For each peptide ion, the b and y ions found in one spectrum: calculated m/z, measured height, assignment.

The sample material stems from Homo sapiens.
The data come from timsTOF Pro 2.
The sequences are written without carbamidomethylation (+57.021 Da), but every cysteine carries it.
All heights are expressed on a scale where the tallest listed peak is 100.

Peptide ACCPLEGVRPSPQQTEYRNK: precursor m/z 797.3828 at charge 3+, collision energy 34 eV
mz 232.075 abund 64 = b2
mz 392.106 abund 52 = b3
mz 674.336 abund 73 = y11^2
mz 731.285 abund 14 = b6
mz 752.387 abund 100 = y12^2
mz 830.432 abund 46 = y14^2
mz 887.375 abund 51 = b8
mz 894.953 abund 59 = y15^2
mz 1000.021 abund 85 = y17^2
mz 1080.037 abund 49 = y18^2

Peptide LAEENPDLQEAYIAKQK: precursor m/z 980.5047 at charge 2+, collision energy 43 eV
mz 474.303 abund 36 = y4
mz 557.257 abund 84 = b5
mz 587.388 abund 100 = y5
mz 654.309 abund 50 = b6
mz 769.336 abund 25 = b7
mz 821.488 abund 94 = y7
mz 1010.479 abund 29 = b9
mz 1078.589 abund 56 = y9
mz 1403.753 abund 53 = y12
mz 1517.796 abund 16 = y13

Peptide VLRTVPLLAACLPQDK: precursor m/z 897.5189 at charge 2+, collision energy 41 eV
mz 487.251 abund 54 = y4
mz 569.377 abund 100 = b5
mz 600.335 abund 62 = y5
mz 779.514 abund 62 = b7
mz 892.598 abund 77 = b8
mz 902.440 abund 42 = y8
mz 963.635 abund 70 = b9
mz 1225.661 abund 7 = y11
mz 1307.787 abund 44 = b12

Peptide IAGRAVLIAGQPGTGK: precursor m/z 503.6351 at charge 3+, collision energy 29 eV
mz 284.682 abund 34 = b6^2
mz 305.182 abund 13 = y3
mz 341.224 abund 41 = b7^2
mz 362.203 abund 26 = y4
mz 398.251 abund 20 = b4
mz 459.256 abund 100 = y5
mz 469.288 abund 21 = b5
mz 568.357 abund 20 = b6
mz 587.315 abund 15 = y6
mz 644.336 abund 79 = y7
mz 662.888 abund 23 = y14^2
mz 681.441 abund 70 = b7
mz 698.407 abund 24 = y15^2
mz 715.373 abund 35 = y8
mz 794.525 abund 30 = b8
mz 828.457 abund 16 = y9
mz 865.562 abund 6 = b9
mz 922.583 abund 20 = b10
mz 941.541 abund 3 = y10
mz 1050.642 abund 16 = b11
mz 1111.647 abund 17 = y12

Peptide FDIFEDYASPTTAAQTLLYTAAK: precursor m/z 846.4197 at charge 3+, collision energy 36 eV
mz 263.103 abund 38 = b2
mz 289.187 abund 34 = y3
mz 376.187 abund 38 = b3
mz 390.235 abund 42 = y4
mz 390.237 abund 44 = y7^2
mz 504.790 abund 60 = y9^2
mz 523.255 abund 65 = b4
mz 553.298 abund 43 = y5
mz 652.298 abund 20 = b5
mz 666.382 abund 32 = y6
mz 725.401 abund 18 = y14^2
mz 767.325 abund 43 = b6
mz 768.917 abund 100 = y15^2
mz 779.466 abund 30 = y7
mz 880.514 abund 35 = y8
mz 930.388 abund 26 = b7
mz 943.481 abund 64 = y18^2
mz 1001.425 abund 20 = b8
mz 1008.002 abund 49 = y19^2
mz 1008.572 abund 30 = y9
mz 1079.609 abund 42 = y10
mz 1081.536 abund 28 = y20^2
mz 1088.457 abund 18 = b9
mz 1150.647 abund 23 = y11
mz 1185.510 abund 21 = b10
mz 1251.694 abund 27 = y12
mz 1286.558 abund 5 = b11
mz 1449.795 abund 21 = y14
mz 1536.827 abund 14 = y15

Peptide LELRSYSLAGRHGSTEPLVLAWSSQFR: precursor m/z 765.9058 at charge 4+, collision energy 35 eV
mz 243.134 abund 24 = b2
mz 481.769 abund 8 = b8^2
mz 537.278 abund 5 = y4
mz 545.798 abund 13 = b10^2
mz 652.362 abund 13 = y11^2
mz 716.883 abund 11 = y12^2
mz 767.407 abund 12 = y13^2
mz 810.923 abund 1 = y14^2
mz 839.433 abund 11 = y15^2
mz 881.426 abund 9 = y7
mz 907.963 abund 6 = y16^2
mz 927.977 abund 100 = b17^2
mz 962.531 abund 3 = b8
mz 984.518 abund 6 = b18^2
mz 986.013 abund 2 = y17^2
mz 994.510 abund 14 = y8
mz 1014.524 abund 8 = y18^2
mz 1033.568 abund 10 = b9
mz 1050.043 abund 21 = y19^2
mz 1090.589 abund 3 = b10
mz 1090.595 abund 11 = b20^2
mz 1106.585 abund 5 = y20^2
mz 1303.716 abund 5 = y11
mz 1432.758 abund 6 = y12
mz 1443.749 abund 5 = b26^2

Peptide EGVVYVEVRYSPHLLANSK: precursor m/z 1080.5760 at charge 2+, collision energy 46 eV
mz 385.208 abund 100 = b4
mz 419.225 abund 98 = y4
mz 532.309 abund 55 = y5
mz 645.393 abund 45 = y6
mz 647.340 abund 69 = b6
mz 879.505 abund 33 = y8
mz 1281.647 abund 26 = b11

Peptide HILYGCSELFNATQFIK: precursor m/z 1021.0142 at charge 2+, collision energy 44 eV
mz 251.150 abund 45 = b2
mz 260.197 abund 100 = y2
mz 364.234 abund 74 = b3
mz 407.265 abund 32 = y3
mz 527.298 abund 56 = b4
mz 535.324 abund 55 = y4
mz 584.319 abund 46 = b5
mz 707.409 abund 47 = y6
mz 831.382 abund 39 = b7
mz 960.424 abund 35 = b8
mz 1073.508 abund 41 = b9
mz 1081.604 abund 40 = y9
mz 1210.647 abund 6 = y10
mz 1220.577 abund 44 = b10
mz 1297.679 abund 19 = y11
mz 1334.620 abund 31 = b11
mz 1457.709 abund 55 = y12
mz 1506.705 abund 33 = b13
mz 1514.731 abund 47 = y13
mz 1677.794 abund 28 = y14

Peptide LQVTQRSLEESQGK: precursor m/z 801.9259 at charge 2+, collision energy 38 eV
mz 242.150 abund 40 = b2
mz 442.266 abund 30 = b4
mz 548.267 abund 64 = y5
mz 677.310 abund 80 = y6
mz 790.394 abund 50 = y7
mz 813.458 abund 88 = b7
mz 926.542 abund 65 = b8
mz 1033.527 abund 100 = y9
mz 1055.584 abund 11 = b9
mz 1184.627 abund 100 = b10

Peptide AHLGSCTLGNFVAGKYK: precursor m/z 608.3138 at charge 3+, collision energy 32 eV
mz 209.103 abund 30 = b2
mz 310.176 abund 20 = y2
mz 322.187 abund 36 = b3
mz 364.163 abund 37 = b7^2
mz 379.209 abund 16 = b4
mz 406.737 abund 36 = y7^2
mz 449.216 abund 24 = b9^2
mz 463.758 abund 25 = y8^2
mz 466.241 abund 26 = b5
mz 492.269 abund 24 = y9^2
mz 495.293 abund 35 = y4
mz 506.237 abund 29 = b10^2
mz 548.811 abund 29 = y10^2
mz 566.330 abund 100 = y5
mz 599.335 abund 30 = y11^2
mz 626.271 abund 31 = b6
mz 629.306 abund 20 = b12^2
mz 665.398 abund 26 = y6
mz 679.350 abund 39 = y12^2
mz 693.335 abund 29 = b14^2
mz 722.866 abund 45 = y13^2
mz 727.319 abund 40 = b7
mz 751.377 abund 12 = y14^2
mz 807.919 abund 18 = y15^2
mz 812.466 abund 10 = y7
mz 840.403 abund 8 = b8
mz 897.425 abund 21 = b9
mz 926.509 abund 39 = y8
mz 983.531 abund 20 = y9
mz 1011.468 abund 13 = b10
mz 1096.615 abund 28 = y10
mz 1158.536 abund 19 = b11
mz 1197.663 abund 18 = y11
mz 1328.642 abund 21 = b13
mz 1614.831 abund 14 = y15

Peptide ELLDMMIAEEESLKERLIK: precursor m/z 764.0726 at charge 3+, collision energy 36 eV
mz 658.425 abund 54 = y5
mz 687.385 abund 81 = y11^2
mz 722.904 abund 100 = y12^2
mz 779.446 abund 38 = y13^2
mz 844.966 abund 58 = y14^2
mz 899.604 abund 26 = y7
mz 910.486 abund 78 = y15^2
mz 968.000 abund 74 = y16^2
mz 1024.542 abund 43 = y17^2

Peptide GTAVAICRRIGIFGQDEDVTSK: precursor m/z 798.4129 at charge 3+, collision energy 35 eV
mz 234.145 abund 87 = y2
mz 335.193 abund 100 = y3
mz 434.261 abund 38 = y4
mz 678.330 abund 85 = y6
mz 708.401 abund 72 = b13^2
mz 800.941 abund 17 = b15^2
mz 980.489 abund 8 = b18^2
mz 1030.023 abund 60 = b19^2
mz 1080.547 abund 99 = b20^2
mz 1124.063 abund 11 = b21^2
mz 1295.611 abund 52 = y12